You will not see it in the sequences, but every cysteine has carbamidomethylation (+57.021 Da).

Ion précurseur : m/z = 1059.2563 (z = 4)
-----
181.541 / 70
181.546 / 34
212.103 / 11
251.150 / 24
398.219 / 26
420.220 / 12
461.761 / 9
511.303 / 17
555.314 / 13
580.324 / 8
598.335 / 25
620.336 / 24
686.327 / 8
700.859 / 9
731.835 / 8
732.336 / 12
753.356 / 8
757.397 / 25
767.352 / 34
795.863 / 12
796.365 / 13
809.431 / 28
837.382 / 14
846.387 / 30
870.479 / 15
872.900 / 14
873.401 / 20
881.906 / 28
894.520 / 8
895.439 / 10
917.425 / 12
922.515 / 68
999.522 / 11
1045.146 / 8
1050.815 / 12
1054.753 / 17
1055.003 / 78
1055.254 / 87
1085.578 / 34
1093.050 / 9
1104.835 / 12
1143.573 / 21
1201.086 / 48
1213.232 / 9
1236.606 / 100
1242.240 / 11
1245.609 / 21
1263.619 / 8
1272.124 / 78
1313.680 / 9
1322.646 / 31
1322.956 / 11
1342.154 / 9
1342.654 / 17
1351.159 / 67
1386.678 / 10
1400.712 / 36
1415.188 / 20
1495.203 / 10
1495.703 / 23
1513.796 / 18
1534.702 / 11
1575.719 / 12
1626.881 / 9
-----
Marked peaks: 1236.606 [y23++]; 1055.254 [precursor-NH3++++ isotope]; 1055.003 [precursor-NH3++++]; 1272.124 [y24++]; 922.515 [b8+]; 1351.159 [y26++]; 1201.086 [y22++]; 1400.712 [y13+]; 1085.578 [b9+]; 767.352 [b13++]; 1322.646 [y25++]; 846.387 [b15++]; 809.431 [b7+]; 881.906 [b16++]; 398.219 [b3+]; 757.397 [y7+]; 598.335 [b5+]; 251.150 [b2+]; 620.336 [y6+]; 1495.703 [y29++ isotope]; 1143.573 [y21++]; 1245.609 [b10+]; 873.401 [b16-H2O++ isotope]; 1415.188 [y28++]; 1513.796 [y14+]; 1342.654 [y26-NH3++]; 511.303 [b4+]; 1054.753 [precursor-H2O++++]; 870.479 [y8+]; 837.382 [b15-H2O++]; 872.900 [b16-H2O++]; 796.365 [b14++ isotope]; 795.863 [b14++]; 917.425 [b17++]; 1104.835 [y31+++]; 420.220 [y4+]; 732.336 [b12++ isotope]; 999.522 [y9+]; 212.103 [int PN]; 1386.678 [y27++]; 1495.203 [y29++]; 461.761 [b8++]; 1626.881 [y15+]; 1313.680 [y12+]; 1093.050 [y20++]; 1342.154 [y26-H2O++]; 700.859 [y13++]; 1263.619 [y24-NH3++]; 894.520 [a8+]; 580.324 [b5-H2O+]; 731.835 [b12++]
Candidate sequences:
1. IHFISPNIYCCGAGTAADTDMT(-18.01)TQLISSNLELHSLSTGR - long shot
2. IHFISPNIYCCGAGTAADTDMTT(-18.01)QLISSNLELHSLSTGR - long shot
3. IHFISPNIYCCGAGTAADTD(-18.01)MTTQLISSNLELHSLSTGR - long shot
4. IHFISPNIYCCGAGTAADT(-18.01)DMTTQLISSNLELHSLSTGR - long shot
Same sequence; the site is what is uncertain.
Protein: Proteasome subunit beta type-7 (PSMB7, Q99436) | Taxon: Homo sapiens

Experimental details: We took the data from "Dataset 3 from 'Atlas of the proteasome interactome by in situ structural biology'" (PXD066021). The sample was obtained from Homo sapiens. Recorded for this sample: strain: HCT116; material: cells; genotype: RPN11 biotin-TEV tagged knock-in; treatment: in situ SDA UV crosslinking. Enzyme: trypsin. Run on Orbitrap Eclipse.